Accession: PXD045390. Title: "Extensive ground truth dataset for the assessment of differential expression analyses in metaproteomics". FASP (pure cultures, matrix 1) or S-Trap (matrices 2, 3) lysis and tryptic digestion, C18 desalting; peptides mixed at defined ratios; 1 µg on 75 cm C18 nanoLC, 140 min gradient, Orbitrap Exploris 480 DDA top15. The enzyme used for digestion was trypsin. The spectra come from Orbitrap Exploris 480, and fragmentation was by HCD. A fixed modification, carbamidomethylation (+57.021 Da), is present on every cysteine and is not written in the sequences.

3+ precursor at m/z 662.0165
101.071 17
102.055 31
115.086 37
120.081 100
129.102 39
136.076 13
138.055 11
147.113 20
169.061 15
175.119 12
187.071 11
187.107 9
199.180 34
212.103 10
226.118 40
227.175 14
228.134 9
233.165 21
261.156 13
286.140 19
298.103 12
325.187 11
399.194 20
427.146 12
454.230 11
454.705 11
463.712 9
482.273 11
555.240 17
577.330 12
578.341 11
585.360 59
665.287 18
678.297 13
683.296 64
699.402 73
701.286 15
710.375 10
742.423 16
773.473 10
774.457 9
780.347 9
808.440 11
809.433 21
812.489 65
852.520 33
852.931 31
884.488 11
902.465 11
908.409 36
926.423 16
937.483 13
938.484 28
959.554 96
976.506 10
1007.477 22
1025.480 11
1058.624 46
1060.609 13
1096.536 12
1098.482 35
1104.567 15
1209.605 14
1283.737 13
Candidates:
  EGEEKQPQVFINPEIVK, probability 99%
Mods: none | Elemental formula: C89H142N22O29 | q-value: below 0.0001 | Precursor neutral mass: 1983.028 Da
Labelled peaks: 101.07 imm Q; 102.06 a1; 120.08 imm F; 129.10 y1-H2O; 147.11 y1; 169.06 b2-H2O; 187.07 b2; 212.10 int(NP); 226.12 int(QP); 228.13 int(QV); 298.10 b3-H2O; 325.19 int(PQV); 427.15 b4-H2O; 454.23 int(INPE); 454.71 b8-H2O^2+; 463.71 b8^2+; 482.27 int(KQPQ); 555.24 b5-H2O; 585.36 y5; 683.30 b6-H2O; 699.40 y6; 780.35 b7-H2O; 812.49 y7; 908.41 b8-H2O; 926.42 b8; 959.55 y8; 1007.48 b9-H2O; 1025.48 b9; 1058.62 y9; 1283.74 y11